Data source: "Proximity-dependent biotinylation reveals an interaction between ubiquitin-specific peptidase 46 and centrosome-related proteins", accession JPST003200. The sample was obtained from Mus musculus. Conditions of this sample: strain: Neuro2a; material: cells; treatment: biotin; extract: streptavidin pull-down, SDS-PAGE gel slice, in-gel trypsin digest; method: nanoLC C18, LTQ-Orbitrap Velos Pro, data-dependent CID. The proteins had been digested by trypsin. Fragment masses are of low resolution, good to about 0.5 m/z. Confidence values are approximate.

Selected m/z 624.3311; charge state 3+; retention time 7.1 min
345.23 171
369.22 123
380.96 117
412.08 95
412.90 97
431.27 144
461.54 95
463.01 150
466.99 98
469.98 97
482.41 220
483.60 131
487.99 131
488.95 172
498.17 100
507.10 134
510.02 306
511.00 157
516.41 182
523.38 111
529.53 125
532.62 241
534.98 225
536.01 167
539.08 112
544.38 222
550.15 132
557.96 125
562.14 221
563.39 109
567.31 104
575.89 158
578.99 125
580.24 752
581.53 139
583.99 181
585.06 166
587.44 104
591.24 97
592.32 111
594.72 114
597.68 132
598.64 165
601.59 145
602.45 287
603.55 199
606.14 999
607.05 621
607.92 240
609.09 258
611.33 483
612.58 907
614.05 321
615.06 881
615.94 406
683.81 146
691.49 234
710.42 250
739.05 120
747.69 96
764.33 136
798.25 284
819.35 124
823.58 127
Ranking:
1. EFTQQNKATLVEHGIR: 99%
Precursor mass error: +0.9 ppm
Explained intensity: 16%
Backbone bonds with an ion: 8 of 15
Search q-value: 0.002
Order taken from the database: E1-F2, Q4-A8, G14-R16
Annotation:
mz,ion
345.23,y(3) +GIR
482.41,y(4) +H
611.33,y(5) +E
710.42,y(6) +V
823.58,y(7) +L
463.01,y(8)^2+ +T
747.69,y(13)^2+
798.25,y(14)^2+ +T
510.02,b(13)^3+
581.53,b(10)^2+ or y(15)^3+